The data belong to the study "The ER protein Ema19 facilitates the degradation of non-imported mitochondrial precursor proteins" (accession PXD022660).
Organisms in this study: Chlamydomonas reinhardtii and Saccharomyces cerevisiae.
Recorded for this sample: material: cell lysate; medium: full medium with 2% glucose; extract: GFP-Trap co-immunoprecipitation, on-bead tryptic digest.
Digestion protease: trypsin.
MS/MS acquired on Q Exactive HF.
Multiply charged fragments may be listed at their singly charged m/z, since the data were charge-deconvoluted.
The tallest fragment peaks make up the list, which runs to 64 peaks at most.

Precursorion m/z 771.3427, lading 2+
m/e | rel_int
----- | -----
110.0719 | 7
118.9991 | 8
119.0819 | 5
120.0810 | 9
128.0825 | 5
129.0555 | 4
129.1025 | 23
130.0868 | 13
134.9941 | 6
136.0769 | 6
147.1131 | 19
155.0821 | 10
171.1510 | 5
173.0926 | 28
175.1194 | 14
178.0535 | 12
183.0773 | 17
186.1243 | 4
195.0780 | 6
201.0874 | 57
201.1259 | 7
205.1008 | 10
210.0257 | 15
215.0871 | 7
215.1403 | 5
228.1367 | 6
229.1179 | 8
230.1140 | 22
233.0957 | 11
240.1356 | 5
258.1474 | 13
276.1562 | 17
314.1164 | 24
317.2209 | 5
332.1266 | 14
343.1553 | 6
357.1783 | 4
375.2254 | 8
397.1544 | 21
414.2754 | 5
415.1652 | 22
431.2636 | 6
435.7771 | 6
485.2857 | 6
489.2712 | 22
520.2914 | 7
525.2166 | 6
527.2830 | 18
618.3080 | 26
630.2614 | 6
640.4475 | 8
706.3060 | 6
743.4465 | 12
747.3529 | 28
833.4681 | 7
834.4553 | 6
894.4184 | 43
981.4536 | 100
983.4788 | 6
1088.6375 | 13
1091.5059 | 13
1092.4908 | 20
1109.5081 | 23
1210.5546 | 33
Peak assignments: y1 at 147.1131; y2 at 276.1562; y3 at 375.2254; y4 at 489.2712; y5 at 618.3080; y6 at 747.3529; y7 at 894.4184; y8 at 981.4536; y9 at 1109.5081; y10 at 1210.5546; b2 at 201.0874; b3 at 332.1266; y1-H2O at 129.1025; y1-NH3 at 130.0868; y2-H2O at 258.1474; y9-H2O at 1091.5059; y9-NH3 at 1092.4908; b2-H2O at 183.0773; b3-H2O at 314.1164; b4-H2O at 415.1652; b6-H2O at 630.2614; a2 at 173.0926; internal-MT-CO at 205.1008; internal-MT-H2O at 215.0871; internal-VE at 229.1179; internal-TQ at 230.1140; internal-MT at 233.0957; imm. F at 120.0810
Proposed peptide: EAMTQSFEENVEK
Assignment confidence: very strong, 99%
Mods: none; Formula: C64H100N16O26S; Monoisotopic mass: 1540.6715 Da; Precursor mass error: -0.4 ppm; Cleavages seen: 11 of 12; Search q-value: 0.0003; Order not shown by the fragments: E1-A2